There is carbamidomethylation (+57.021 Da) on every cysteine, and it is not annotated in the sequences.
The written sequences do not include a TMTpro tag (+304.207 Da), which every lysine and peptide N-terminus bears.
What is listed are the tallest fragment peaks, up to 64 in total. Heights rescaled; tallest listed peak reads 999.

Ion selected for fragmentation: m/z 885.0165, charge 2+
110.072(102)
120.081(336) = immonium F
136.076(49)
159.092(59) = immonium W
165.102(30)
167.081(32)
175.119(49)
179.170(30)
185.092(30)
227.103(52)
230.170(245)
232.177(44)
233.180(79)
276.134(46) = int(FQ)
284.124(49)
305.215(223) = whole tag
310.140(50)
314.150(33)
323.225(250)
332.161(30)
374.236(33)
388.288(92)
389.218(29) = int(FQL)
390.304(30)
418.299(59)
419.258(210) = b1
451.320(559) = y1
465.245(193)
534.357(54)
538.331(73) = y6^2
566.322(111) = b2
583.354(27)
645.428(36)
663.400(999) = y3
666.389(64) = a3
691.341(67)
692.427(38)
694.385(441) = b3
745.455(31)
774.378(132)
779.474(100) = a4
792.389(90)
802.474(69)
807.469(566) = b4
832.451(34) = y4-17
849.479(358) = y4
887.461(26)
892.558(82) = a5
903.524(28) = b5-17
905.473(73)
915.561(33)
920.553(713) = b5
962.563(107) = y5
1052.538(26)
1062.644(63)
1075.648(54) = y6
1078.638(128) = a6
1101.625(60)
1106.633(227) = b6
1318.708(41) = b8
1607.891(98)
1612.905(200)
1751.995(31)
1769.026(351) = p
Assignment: NFQLLWPDK
Certainty: almost certain
Formula: C72[13C]14H131N15[15N]4O20
Calculated mass: 1768.0169 Da
Matched intensity: 69%
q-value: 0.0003

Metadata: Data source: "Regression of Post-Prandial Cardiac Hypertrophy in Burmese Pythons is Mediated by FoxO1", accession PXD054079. Species sampled: Python bivittatus. Experimental condition: material: heart ventricle tissue; mixed: pooled feeding timepoints (TMT multiplex). Digest: trypsin. The spectra were recorded on Q Exactive HF-X. The software merged each recognised isotope cluster into one peak at charge 1.